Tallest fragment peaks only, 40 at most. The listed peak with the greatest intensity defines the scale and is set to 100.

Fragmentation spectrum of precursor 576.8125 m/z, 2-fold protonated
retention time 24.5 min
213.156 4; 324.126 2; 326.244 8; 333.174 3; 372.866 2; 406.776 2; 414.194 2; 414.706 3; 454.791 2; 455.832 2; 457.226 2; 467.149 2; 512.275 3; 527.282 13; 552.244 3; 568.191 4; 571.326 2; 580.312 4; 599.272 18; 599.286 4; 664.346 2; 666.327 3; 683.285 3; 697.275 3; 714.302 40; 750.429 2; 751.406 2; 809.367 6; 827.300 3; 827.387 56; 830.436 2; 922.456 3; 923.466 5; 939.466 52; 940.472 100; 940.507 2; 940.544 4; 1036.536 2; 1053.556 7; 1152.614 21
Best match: VLLIDQ(deam)HGEK
Reliability: 95%
Alternatives: none close
Modifications: deamidation on Q6
Calculated mass: 1151.6186 Da
Bond coverage: 6 of 9
From protein: Translation initiation factor IF-3 (infC, B8H312)
Precursor neutral mass: 1151.610 Da
Matched peaks:
213.156 4 [b2]; 324.126 2 [int Q(deam)HG]; 326.244 8 [b3]; 333.174 3 [y3]; 372.866 2 [?]; 406.776 2 [?]; 414.194 2 [y7++]; 414.706 3 [?]; 454.791 2 [?]; 455.832 2 [?]; 457.226 2 [?]; 467.149 2 [?]; 512.275 3 [?]; 527.282 13 [y9++]; 552.244 3 [?]; 568.191 4 [?]; 571.326 2 [?]; 580.312 4 [?]; 599.272 18 [y5]; 599.286 4 [?]; 664.346 2 [?]; 666.327 3 [?]; 683.285 3 [?]; 697.275 3 [y6-NH3]; 714.302 40 [y6]; 750.429 2 [?]; 751.406 2 [?]; 809.367 6 [y7-H2O]; 827.300 3 [?]; 827.387 56 [y7]; 830.436 2 [?]; 922.456 3 [y8-H2O]; 923.466 5 [?]; 939.466 52 [?]; 940.472 100 [y8]; 940.507 2 [?]; 940.544 4 [?]; 1036.536 2 [y9-NH3]; 1053.556 7 [y9]; 1152.614 21 [precursor]

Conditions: Source organism: Caulobacter vibrioides NA1000. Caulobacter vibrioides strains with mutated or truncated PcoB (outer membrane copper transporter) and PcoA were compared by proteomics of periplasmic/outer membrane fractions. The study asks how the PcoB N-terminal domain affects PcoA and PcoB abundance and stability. Conditions of this sample: strain: NA1000; medium: PYE. The protease used was trypsin. Acquisition instrument: timsTOF Pro.